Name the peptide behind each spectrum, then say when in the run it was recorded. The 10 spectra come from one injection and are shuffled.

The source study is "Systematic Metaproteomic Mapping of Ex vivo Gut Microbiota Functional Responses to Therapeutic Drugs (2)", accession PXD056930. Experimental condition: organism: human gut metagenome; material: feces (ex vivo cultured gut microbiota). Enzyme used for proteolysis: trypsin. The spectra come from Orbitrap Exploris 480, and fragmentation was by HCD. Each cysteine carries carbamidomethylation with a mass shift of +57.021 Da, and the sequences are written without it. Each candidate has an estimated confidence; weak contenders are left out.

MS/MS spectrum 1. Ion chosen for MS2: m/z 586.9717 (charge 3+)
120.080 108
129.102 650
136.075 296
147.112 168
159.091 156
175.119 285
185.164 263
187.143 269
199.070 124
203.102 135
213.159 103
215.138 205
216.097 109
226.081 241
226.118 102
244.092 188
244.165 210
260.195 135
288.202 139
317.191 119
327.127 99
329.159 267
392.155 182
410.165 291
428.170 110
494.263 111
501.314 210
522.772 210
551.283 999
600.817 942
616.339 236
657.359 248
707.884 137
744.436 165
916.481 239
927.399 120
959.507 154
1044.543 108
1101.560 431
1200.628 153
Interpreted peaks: [(175.119, "y(1)"), (317.191, "y(3)"), (501.314, "y(5)"), (616.339, "y(6)"), (744.436, "y(7)"), (916.481, "y(9)"), (494.263, "y(10)^2"), (1044.543, "y(11)"), (522.772, "y(11)^2"), (1101.560, "y(12)"), (551.283, "y(12)^2"), (1200.628, "y(13)"), (600.817, "y(13)^2"), (657.359, "y(14)^2"), (707.884, "y(15)^2"), (244.092, "b(2)"), (226.081, "b(2)-H2O"), (327.127, "b(3)-H2O"), (216.097, "a(2)"), (185.164, "internal-IV-CO"), (187.143, "internal-TI-CO"), (203.102, "internal-TT"), (213.159, "internal-IV"), (215.138, "internal-TI")]
First choice: ENTTIVGGAGDKDAIAAR 0.99
Recorded at 20.7 min

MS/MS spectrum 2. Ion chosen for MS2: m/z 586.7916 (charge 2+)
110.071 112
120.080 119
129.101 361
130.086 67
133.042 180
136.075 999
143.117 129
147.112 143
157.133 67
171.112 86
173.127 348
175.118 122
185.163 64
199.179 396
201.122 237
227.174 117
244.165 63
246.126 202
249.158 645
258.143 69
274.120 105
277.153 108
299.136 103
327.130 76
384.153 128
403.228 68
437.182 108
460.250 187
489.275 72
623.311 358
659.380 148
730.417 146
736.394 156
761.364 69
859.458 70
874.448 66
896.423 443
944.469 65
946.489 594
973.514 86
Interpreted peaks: [(147.112, "y(1)"), (403.228, "y(4)"), (460.250, "y(5)"), (623.311, "y(6)"), (736.394, "y(7)"), (896.423, "y(8)"), (277.153, "b(2)"), (437.182, "b(3)"), (129.101, "y(1)-H2O"), (130.086, "y(1)-NH3"), (258.143, "y(2)-NH3"), (249.158, "a(2)"), (246.126, "internal-IC-CO"), (274.120, "internal-IC"), (133.042, "C(cam) immonium"), (136.075, "Y immonium")]
First choice: YICIYGGAQK 0.99
Recorded at 26.0 min

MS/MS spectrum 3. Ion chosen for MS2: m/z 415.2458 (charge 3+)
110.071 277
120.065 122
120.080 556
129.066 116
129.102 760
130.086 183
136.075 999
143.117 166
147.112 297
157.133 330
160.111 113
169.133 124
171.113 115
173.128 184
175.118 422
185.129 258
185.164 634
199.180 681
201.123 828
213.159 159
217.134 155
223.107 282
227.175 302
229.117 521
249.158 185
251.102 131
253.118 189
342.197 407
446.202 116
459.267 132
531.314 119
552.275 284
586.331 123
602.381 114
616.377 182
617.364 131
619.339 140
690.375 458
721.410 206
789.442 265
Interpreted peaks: [(147.112, "y(1)"), (619.339, "y(5)"), (690.375, "y(6)"), (789.442, "y(7)"), (227.175, "b(2)"), (342.197, "b(3)"), (129.102, "y(1)-H2O"), (130.086, "y(1)-NH3"), (199.180, "a(2)")]
First choice: ILDLVATNKEK 0.99
Recorded at 24.5 min

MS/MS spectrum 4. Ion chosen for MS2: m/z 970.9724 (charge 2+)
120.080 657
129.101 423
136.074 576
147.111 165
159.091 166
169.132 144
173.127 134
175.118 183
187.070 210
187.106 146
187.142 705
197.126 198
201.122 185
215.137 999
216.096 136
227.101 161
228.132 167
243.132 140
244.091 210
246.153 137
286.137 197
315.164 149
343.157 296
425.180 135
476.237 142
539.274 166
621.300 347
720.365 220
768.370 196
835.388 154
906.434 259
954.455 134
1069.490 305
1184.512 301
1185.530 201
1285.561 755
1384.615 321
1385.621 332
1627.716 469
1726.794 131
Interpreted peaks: [(175.118, "y(1)"), (246.153, "y(2)"), (476.237, "y(4)"), (720.365, "y(6)"), (835.388, "y(7)"), (906.434, "y(8)"), (1069.490, "y(9)"), (1184.512, "y(10)"), (1285.561, "y(11)"), (1384.615, "y(12)"), (1627.716, "y(15)"), (1726.794, "y(16)"), (215.137, "b(2)"), (197.126, "b(2)-H2O"), (539.274, "b(6)-H2O"), (187.142, "a(2)"), (173.127, "internal-VT-CO"), (187.070, "internal-GE"), (201.122, "internal-VT"), (244.091, "internal-GGE"), (286.137, "internal-GEV"), (343.157, "internal-VGGE"), (136.074, "Y immonium"), (1385.621, "y(12) isotope")]
First choice: TLVGGEVTDYADMLTEAR 0.99
Recorded at 49.6 min

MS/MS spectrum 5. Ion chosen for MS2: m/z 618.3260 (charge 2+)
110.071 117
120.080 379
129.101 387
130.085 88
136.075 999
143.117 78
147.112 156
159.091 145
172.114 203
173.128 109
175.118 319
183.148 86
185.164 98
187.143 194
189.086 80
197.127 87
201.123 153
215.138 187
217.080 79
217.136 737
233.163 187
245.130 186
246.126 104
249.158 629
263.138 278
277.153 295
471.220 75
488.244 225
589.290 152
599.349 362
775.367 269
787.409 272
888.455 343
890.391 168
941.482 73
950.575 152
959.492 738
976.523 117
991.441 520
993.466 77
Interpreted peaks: [(175.118, "y(1)"), (599.349, "y(5)"), (787.409, "y(7)"), (888.455, "y(8)"), (959.492, "y(9)"), (277.153, "b(2)"), (941.482, "y(9)-H2O"), (488.244, "b(5)-H2O"), (249.158, "a(2)"), (197.127, "internal-PV"), (136.075, "Y immonium")]
First choice: YLATGMPVVER 0.99
Recorded at 29.7 min

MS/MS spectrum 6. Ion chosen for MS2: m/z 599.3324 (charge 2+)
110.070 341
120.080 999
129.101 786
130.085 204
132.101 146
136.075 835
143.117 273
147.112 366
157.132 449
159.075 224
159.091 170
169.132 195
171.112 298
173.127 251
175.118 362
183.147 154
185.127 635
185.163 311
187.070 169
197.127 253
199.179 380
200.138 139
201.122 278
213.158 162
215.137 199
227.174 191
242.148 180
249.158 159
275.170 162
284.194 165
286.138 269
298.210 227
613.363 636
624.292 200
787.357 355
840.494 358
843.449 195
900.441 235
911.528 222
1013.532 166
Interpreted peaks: [(147.112, "y(1)"), (275.170, "y(3)"), (624.292, "y(6)"), (787.357, "y(7)"), (900.441, "y(8)"), (1013.532, "y(9)"), (185.127, "b(2)"), (298.210, "b(3)"), (129.101, "y(1)-H2O"), (130.085, "y(1)-NH3"), (200.138, "y(2)-H2O"), (201.122, "y(2)-NH3"), (157.132, "a(2)"), (136.075, "Y immonium")]
First choice: IALLYYADGAK 0.99
Recorded at 38.7 min

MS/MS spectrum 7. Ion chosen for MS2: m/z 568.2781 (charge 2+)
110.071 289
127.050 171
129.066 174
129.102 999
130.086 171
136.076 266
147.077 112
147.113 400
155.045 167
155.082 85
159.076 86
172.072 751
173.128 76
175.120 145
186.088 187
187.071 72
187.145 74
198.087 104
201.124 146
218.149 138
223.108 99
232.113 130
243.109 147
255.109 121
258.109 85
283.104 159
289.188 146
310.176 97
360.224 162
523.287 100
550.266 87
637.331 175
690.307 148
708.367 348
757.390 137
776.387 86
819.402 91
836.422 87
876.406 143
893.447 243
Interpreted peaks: [(147.113, "y(1)"), (218.149, "y(2)"), (289.188, "y(3)"), (360.224, "y(4)"), (523.287, "y(5)"), (637.331, "y(6)"), (708.367, "y(7)"), (836.422, "y(8)"), (893.447, "y(9)"), (172.072, "b(2)"), (243.109, "b(3)"), (129.102, "y(1)-H2O"), (130.086, "y(1)-NH3"), (201.124, "y(2)-NH3"), (819.402, "y(8)-NH3"), (155.045, "b(2)-NH3"), (283.104, "b(4)-NH3"), (129.066, "internal-AG"), (186.088, "internal-NA"), (136.076, "Y immonium")]
First choice: GNAGQANYAAAK 0.99
Recorded at 8.9 min

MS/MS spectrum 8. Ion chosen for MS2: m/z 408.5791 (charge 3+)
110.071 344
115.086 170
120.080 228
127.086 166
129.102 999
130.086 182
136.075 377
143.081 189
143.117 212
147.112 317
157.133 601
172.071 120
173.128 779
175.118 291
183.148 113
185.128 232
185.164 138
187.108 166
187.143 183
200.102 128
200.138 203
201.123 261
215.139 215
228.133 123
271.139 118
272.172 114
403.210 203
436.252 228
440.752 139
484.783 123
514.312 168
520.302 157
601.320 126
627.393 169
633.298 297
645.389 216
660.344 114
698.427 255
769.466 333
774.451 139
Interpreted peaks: [(175.118, "y(1)"), (272.172, "y(2)"), (514.312, "y(4)"), (627.393, "y(5)"), (698.427, "y(6)"), (769.466, "y(7)"), (484.783, "y(9)^2"), (520.302, "y(10)^2"), (185.128, "b(2)"), (440.752, "y(8)-NH3^2"), (157.133, "a(2)"), (271.139, "internal-AAQ")]
First choice: LAAAQAAIKNPR 0.99
Recorded at 15.7 min

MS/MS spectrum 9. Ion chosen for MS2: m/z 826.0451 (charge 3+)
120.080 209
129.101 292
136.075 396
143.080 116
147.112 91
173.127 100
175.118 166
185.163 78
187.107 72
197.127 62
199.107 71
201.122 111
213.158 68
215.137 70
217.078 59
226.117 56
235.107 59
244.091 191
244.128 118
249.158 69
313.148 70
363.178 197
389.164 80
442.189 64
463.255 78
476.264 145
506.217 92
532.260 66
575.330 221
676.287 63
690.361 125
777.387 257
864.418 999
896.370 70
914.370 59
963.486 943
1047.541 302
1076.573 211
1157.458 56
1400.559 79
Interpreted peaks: [(175.118, "y(1)"), (363.178, "y(3)"), (476.264, "y(4)"), (575.330, "y(5)"), (690.361, "y(6)"), (777.387, "y(7)"), (864.418, "y(8)"), (963.486, "y(9)"), (1076.573, "y(10)"), (143.080, "b(2)"), (244.128, "b(3)"), (1157.458, "b(11)"), (1400.559, "b(13)"), (226.117, "b(3)-H2O"), (313.148, "b(4)-H2O"), (442.189, "b(5)-H2O"), (676.287, "b(7)-H2O"), (896.370, "b(9)-H2O"), (185.163, "internal-IV-CO"), (187.107, "internal-VS"), (213.158, "internal-IV"), (217.078, "internal-SE"), (235.107, "internal-SF"), (244.091, "internal-NE"), (389.164, "internal-ATSE"), (120.080, "F immonium"), (136.075, "Y immonium")]
First choice: AATSESFGYNEDQIVSSDVIGMR 0.99
Recorded at 43.9 min

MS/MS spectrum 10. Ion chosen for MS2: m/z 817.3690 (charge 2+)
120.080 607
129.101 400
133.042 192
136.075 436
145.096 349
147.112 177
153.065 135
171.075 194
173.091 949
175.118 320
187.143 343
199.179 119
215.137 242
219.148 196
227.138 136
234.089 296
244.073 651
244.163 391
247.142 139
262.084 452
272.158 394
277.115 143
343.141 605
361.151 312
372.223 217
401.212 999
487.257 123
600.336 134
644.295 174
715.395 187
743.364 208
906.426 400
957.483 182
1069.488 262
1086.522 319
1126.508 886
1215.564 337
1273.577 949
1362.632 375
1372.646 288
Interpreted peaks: [(175.118, "y(1)"), (401.212, "y(3)"), (644.295, "y(5)"), (743.364, "y(6)"), (906.426, "y(7)"), (1069.488, "y(8)"), (1126.508, "y(9)"), (1273.577, "y(10)"), (1372.646, "y(11)"), (262.084, "b(2)"), (361.151, "b(3)"), (244.073, "b(2)-H2O"), (343.141, "b(3)-H2O"), (133.042, "a(1)"), (234.089, "a(2)"), (219.148, "internal-VF-CO"), (247.142, "internal-VF"), (120.080, "F immonium"), (136.075, "Y immonium")]
First choice: CTVFGYYVQDPER 0.99
Probable second peptide in the scan: TAVFEEDELLDGAPK, 2+, precursor 817.40. Ions: y(1) 147.112, b(2) 173.091, y(2) 244.163, b(3) 272.158, y(4) 372.223, y(6) 600.336, y(9) 957.483, y(10) 1086.522, y(11) 1215.564, y(12) 1362.632
Recorded at 39.6 min